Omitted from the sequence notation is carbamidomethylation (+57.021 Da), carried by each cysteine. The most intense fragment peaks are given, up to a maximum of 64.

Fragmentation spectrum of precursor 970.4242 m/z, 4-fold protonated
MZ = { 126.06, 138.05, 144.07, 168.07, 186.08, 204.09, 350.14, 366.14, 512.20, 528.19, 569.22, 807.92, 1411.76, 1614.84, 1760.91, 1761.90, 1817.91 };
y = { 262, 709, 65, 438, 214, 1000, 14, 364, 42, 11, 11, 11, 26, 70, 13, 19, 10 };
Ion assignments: none
Candidate: unknown
Neutral mass: 3877.668 Da

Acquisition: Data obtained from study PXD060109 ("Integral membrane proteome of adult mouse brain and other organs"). The sample originates from Mus musculus. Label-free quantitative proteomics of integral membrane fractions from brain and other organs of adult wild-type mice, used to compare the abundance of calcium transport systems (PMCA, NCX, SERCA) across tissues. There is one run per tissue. The sample was digested using trypsin.